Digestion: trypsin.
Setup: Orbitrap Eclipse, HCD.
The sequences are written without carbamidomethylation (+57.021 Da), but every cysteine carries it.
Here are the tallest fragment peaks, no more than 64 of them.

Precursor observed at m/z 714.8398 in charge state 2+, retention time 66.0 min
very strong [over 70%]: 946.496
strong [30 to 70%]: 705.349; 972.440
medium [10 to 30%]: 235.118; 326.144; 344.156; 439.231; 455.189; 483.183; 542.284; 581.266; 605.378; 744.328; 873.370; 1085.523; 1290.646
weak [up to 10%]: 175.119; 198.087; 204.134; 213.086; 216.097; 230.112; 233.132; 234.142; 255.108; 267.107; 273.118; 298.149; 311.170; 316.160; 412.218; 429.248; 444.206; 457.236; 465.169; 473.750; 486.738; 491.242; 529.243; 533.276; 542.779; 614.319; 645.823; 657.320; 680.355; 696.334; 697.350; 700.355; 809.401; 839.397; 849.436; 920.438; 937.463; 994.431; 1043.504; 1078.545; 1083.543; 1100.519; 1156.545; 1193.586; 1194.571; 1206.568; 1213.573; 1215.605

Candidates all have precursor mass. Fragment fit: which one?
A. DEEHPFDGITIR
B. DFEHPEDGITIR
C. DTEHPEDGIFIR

The answer is C. The number of matched b and y ions is 2 for A, 2 for B and 9 for C.

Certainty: 0.99
Peak identities:
m/z 175.12: y1
m/z 455.19: a4
m/z 465.17: b4-18
m/z 473.75: y8^2
m/z 483.18: b4
m/z 533.28: y9-18^2
m/z 542.28: y9^2
m/z 605.38: y5
m/z 657.32: y11^2
m/z 849.44: y7
m/z 946.50: y8
m/z 1083.54: y9
m/z 1194.57: y10-18